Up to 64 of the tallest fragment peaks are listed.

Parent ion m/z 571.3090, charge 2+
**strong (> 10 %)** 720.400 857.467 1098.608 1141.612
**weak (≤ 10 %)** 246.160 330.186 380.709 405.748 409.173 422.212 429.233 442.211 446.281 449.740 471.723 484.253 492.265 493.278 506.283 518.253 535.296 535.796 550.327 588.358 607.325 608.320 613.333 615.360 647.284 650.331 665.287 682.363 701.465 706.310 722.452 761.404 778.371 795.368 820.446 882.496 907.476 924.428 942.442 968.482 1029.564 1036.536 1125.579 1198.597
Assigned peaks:
y2: 246.16
b3: 422.21
y7 2+: 429.23
y8-H2O 2+: 484.25
b4: 535.30
y5: 607.33
b5: 650.33
y6: 720.40
y7: 857.47
y8-NH3: 968.48
precursor: 1141.61
Best hit: [+43.0058]-LQHIDFVRA (confidence 85%); or anything else (confidence 15%)
Mods: carbamylation on the N-terminus | Monoisotopic mass: 1140.6040 Da | Matched intensity: 59% | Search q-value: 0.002 | Species: Escherichia coli

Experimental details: The material is from Escherichia coli. The study examines whether an unusual prolyl-tRNA synthetase isoform (ProRSx) and its tRNA (tRNAProA), found mainly in plant-pathogenic Streptomyces, let cells read GCU alanine codons as proline. A GFP-mCherry reporter protein was purified from Escherichia coli and analysed by mass spectrometry to detect Ala→Pro substitutions. Protease for the digest: trypsin. For these measurements the instrument was timsTOF Pro.